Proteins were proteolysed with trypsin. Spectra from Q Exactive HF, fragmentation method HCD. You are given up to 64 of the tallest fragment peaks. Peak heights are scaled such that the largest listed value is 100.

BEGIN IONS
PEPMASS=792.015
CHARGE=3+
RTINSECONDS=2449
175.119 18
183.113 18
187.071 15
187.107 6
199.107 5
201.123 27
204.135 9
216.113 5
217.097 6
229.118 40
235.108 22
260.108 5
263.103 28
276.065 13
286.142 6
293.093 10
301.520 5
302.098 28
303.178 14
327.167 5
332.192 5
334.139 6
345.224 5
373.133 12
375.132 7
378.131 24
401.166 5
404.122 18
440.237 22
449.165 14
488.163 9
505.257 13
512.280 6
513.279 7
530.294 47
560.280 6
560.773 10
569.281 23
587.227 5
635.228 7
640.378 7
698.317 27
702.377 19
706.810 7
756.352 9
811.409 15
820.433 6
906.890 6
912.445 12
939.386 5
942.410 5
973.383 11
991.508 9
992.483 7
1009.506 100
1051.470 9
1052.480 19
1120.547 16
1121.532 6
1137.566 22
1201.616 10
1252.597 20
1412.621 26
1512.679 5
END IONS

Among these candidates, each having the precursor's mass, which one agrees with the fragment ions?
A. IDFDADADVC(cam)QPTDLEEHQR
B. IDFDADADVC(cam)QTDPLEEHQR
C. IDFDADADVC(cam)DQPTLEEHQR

C, IDFDADADVC(cam)DQPTLEEHQR.

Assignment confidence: 99%
Matched peaks: {"y_1": 175.119, "y_2": 303.178, "y_3": 440.237, "y_4": 569.281, "y_5": 698.317, "y_6": 811.409, "y_7": 912.445, "y_8": 1009.506, "y_8²⁺": 505.257, "y_9": 1137.566, "y_10": 1252.597, "y_11": 1412.621, "y_11²⁺": 706.810, "y_12²⁺": 756.352, "y_15²⁺": 906.890, "y_16²⁺": 942.410, "b_2": 229.118, "y_8-H2O": 991.508, "y_8-NH3": 992.483, "y_9-NH3": 1120.547, "y_9-H2O²⁺": 560.280, "y_9-NH3²⁺": 560.773, "a_2": 201.123, "internal DA": 187.071, "internal PT": 199.107, "internal DF-CO": 235.108, "internal VC(cam)": 260.108, "internal DF": 263.103, "internal C(cam)D": 276.065, "internal ADV": 286.142, "internal DAD": 302.098, "internal QPT": 327.167, "internal FDA": 334.139, "internal DADA": 373.133, "internal DVC(cam)": 375.132, "internal DFD": 378.131, "internal DADV": 401.166, "internal C(cam)DQ": 404.122, "internal DFDA": 449.165}